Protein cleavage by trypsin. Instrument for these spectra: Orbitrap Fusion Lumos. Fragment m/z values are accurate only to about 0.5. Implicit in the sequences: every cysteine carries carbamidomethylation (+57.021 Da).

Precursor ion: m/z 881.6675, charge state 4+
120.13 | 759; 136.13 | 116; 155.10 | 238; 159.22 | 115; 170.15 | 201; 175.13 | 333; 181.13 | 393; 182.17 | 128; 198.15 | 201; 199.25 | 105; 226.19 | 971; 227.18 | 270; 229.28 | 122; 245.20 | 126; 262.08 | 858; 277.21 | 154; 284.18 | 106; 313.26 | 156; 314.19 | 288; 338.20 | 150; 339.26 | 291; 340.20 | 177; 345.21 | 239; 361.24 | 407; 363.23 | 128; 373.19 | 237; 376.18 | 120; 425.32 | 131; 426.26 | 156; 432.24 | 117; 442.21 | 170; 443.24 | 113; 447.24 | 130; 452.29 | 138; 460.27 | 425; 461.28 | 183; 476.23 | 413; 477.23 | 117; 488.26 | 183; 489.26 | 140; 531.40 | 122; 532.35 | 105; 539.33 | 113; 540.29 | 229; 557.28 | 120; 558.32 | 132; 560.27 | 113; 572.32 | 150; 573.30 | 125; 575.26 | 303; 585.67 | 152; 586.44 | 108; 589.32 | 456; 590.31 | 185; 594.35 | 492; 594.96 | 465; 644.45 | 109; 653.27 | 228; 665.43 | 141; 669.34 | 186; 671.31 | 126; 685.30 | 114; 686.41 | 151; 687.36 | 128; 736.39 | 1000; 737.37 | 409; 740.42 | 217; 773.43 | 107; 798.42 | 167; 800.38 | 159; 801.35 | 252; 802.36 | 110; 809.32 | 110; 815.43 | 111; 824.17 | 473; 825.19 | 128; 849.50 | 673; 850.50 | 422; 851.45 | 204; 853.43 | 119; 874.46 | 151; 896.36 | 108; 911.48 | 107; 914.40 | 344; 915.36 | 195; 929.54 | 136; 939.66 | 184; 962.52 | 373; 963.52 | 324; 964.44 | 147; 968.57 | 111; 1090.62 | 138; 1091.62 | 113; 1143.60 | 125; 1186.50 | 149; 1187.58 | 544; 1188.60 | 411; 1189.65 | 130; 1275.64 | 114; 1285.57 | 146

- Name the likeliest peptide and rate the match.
  NM(+15.99)PESPEIFEQAM(+15.99)NNLPGAFSPQLLFLDADR
Conf.: 99%
Also possible: none

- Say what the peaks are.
  y6	736.39
b2	262.08
imm. F	120.13
y7	849.50
y10	1187.58
y10++	594.35
y15++	824.17
y5	589.32
y7 isotope	850.50
y4	476.23
y10 isotope	1188.60
y6 isotope	737.37
y3	361.24
y3++	181.13
y8	962.52
b8	914.40
y1	175.13
b5	575.26
b7	801.35
b8 isotope	915.36
y5 isotope	590.31
b16++	939.66
b4	488.26
y5-NH3	572.32
y9	1090.62
y7++	425.32
y4 isotope	477.23
y9 isotope	1091.62
b7 isotope	802.36
b8-H2O	896.36

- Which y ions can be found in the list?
  y1, y3, y4, y5, y6, y7, y8, y9, y10 and y15.

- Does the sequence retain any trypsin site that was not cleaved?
  None.

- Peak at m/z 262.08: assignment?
  At m/z 262.08 the ion is b2, which denotes the first 2 residues (NM), charge 1+.